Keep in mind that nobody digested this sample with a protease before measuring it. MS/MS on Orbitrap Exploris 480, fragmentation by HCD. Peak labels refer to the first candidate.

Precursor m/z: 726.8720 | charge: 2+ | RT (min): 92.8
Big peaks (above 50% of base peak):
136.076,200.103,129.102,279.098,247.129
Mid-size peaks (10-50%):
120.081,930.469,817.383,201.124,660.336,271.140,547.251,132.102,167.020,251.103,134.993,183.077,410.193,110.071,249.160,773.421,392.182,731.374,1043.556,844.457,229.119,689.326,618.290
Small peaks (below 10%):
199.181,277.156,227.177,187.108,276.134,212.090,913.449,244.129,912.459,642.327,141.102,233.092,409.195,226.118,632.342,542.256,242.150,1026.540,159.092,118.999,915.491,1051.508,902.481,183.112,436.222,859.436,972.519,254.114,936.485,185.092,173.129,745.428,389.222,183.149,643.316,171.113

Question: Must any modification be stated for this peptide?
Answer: No reportable modification.

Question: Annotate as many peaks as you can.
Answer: 132.102: y1 | 247.129: y2 | 410.193: y3 | 200.103: b2 | 271.140: b3 | 542.256: b6 | 689.326: b7 | 817.383: b8 | 930.469: b9 | 1043.556: b10 | 229.119: y2-H2O | 392.182: y3-H2O | 183.077: b2-NH3 | 254.114: b3-NH3 | 912.459: b9-H2O | 913.449: b9-NH3 | 185.092: int PS | 199.181: int LL-CO | 227.177: int LL | 242.150: int QL | 249.160: int LY-CO | 251.103: int YD-CO | 276.134: int FQ | 277.156: int LY | 279.098: int YD | 389.222: int FQL | 547.251: int PSSFQ | 660.336: int PSSFQL | 120.081: Imm-F | 136.076: Imm-Y

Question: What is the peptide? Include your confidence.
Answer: AQAPSSFQLLYDL 99%

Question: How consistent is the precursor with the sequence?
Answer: A theoretical m/z of 726.8721 puts the error at -0.1 ppm.

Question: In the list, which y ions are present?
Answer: y1, y2 and y3.

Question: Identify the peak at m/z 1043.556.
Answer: Ion: b10. m/z: 1043.556. Corresponds to the first 10 residues (AQAPSSFQLL), charge 1+.